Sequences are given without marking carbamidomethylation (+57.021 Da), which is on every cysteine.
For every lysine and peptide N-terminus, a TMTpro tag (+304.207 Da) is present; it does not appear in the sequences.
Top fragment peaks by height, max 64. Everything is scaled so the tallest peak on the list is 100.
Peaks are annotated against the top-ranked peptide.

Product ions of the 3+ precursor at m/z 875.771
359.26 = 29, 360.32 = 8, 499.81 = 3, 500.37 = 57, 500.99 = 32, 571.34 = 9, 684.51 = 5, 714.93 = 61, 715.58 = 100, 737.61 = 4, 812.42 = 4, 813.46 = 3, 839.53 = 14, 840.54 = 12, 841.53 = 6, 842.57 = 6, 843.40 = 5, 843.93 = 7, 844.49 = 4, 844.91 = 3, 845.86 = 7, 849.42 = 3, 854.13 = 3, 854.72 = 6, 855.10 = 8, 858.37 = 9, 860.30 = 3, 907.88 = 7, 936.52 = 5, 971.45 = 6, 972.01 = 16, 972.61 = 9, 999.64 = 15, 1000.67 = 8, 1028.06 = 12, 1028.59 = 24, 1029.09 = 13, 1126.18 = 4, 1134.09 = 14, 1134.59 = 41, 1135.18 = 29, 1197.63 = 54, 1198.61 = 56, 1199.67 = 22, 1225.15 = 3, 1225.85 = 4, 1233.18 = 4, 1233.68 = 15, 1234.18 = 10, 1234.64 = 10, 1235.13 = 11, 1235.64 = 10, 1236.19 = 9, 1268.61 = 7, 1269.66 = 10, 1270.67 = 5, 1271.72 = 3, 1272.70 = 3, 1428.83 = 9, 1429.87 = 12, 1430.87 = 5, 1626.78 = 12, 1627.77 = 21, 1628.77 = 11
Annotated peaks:
359.26	y3 +PSR
571.34	y5 +PD
684.51	y6 +L
812.42	y8 +GA
1197.63	y11 +PCQ
1626.78	y15
737.61	b1 +K
999.64	b3 +FD
500.37	b3(2+)
1428.83	b7
714.93	b7(2+)
1028.06	b13(2+)
1134.09	b15(2+) +PD
360.32	y3+i
1000.67	b3+i
Interpretation: KFDGPCDPCQGALPDPSR
Conf.: very strong, 99%
Alternative assignments: n/a
Elemental formula: C100[13C]14H179N27[15N]4O35S2 | Calculated monoisotopic mass: 2624.2972 Da | Matched intensity: 33% | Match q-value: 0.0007 | Source protein: Agrin (AGRN, O00468) | Residues: 312-329

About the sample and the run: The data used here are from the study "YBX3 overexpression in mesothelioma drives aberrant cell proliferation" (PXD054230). Derived from Homo sapiens. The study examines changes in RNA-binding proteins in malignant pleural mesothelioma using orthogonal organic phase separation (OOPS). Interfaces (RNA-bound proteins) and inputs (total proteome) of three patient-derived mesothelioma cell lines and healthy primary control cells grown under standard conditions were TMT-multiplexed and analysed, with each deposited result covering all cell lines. OOPS (AGPC phase partition) interfaces and inputs solubilised in RapiGest, reduced, alkylated, trypsin digested, TMTpro labelled, high-pH reverse-phase fractionated; nano-LC C18 on Orbitrap Eclipse, DDA with TMT MS2/MS3. Conditions of this sample: material: cultured cells; extract: OOPS interface (RNA-bound proteins); mixed conditions: mesothelioma patient-derived cell lines 7T, 8T, 13T and healthy primary control cells. Proteolytic enzyme: trypsin. Fragmentation technique: CID. Fragment masses are of low resolution, good to about 0.5 m/z.